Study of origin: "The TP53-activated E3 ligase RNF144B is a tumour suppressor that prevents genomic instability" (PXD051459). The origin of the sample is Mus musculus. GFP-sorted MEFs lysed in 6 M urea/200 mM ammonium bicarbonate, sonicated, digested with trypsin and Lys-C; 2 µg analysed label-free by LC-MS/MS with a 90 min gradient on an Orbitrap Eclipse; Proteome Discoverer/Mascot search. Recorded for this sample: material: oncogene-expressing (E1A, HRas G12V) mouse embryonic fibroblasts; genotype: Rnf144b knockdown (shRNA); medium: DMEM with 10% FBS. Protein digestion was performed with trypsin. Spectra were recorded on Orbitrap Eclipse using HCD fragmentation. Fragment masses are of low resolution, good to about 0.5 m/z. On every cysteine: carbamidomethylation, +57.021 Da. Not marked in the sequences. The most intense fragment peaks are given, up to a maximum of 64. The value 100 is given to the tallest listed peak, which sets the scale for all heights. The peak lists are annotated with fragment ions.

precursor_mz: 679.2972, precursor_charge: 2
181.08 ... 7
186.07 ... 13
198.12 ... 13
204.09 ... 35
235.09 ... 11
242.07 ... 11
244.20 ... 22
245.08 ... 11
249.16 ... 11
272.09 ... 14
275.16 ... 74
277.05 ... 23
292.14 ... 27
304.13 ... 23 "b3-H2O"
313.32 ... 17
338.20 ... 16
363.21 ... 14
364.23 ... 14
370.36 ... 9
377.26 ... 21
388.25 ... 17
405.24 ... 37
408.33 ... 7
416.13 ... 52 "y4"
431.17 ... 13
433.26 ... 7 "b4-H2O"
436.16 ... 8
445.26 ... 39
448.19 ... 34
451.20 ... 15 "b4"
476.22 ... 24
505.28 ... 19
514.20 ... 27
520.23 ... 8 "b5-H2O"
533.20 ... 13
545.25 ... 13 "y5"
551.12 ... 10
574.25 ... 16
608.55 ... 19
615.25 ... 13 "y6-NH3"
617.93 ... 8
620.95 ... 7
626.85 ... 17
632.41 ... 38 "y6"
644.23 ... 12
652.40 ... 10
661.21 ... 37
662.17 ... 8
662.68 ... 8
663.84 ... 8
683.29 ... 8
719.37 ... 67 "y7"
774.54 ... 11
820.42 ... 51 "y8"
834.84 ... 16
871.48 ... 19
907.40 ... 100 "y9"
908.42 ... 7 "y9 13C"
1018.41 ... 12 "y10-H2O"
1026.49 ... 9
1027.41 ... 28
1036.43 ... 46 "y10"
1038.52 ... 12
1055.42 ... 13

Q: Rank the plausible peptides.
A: SSFESTSSEPSGR
Estimated confidence: 99%

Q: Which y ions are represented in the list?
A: y4, y5, y6, y7, y8, y9 and y10.

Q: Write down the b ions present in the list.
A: b4.

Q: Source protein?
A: Methylated-DNA--protein-cysteine methyltransferase (Mgmt, P26187), residues 198 to 210.